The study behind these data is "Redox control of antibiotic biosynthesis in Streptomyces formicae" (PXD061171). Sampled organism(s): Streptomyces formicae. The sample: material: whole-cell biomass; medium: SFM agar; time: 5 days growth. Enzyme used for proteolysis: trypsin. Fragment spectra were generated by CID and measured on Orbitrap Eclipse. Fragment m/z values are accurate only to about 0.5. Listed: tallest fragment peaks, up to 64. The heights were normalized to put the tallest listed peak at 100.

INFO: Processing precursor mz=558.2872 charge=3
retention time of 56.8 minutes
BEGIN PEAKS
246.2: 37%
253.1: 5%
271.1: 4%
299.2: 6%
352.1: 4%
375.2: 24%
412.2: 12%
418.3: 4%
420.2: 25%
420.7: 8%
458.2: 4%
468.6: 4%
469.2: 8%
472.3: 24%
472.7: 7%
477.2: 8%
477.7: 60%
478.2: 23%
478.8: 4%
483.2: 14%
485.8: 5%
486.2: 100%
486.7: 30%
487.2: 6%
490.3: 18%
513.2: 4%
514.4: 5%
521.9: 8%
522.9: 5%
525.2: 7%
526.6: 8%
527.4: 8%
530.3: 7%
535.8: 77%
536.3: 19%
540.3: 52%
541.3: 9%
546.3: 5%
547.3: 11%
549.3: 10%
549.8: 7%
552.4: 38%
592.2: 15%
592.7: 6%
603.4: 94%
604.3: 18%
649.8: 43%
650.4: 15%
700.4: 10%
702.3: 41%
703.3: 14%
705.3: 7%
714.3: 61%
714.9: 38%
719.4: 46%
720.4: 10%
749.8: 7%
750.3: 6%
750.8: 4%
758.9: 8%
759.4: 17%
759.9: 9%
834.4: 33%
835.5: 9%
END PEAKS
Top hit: [TMTpro]-LEGDDHVLDEAR, 99%
Backbone bonds with an ion: 10 of 11
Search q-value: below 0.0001
Measured neutral mass: 1671.840 Da
Order not fixed by the main ion series: G3-D4
Interpreted peaks:
246.2	y2 +AR
375.2	y3 +E
490.3	y4 +D
603.4	y5 +L
702.3	y6 +V
420.2	y7^2 +H
477.7	y8^2 +D
418.3	b1 +[TMTpro]-L
547.3	b2 +E
719.4	b4 +GD
834.4	b5 +D
486.2	b6^2 +H
592.2	b8^2 +VL
649.8	b9^2 +D
714.3	b10^2 +E
749.8	b11^2 +A
472.3	y4-H2O
552.4	parent-H2O^3
703.3	y6+i
720.4	b4+i
835.5	b5+i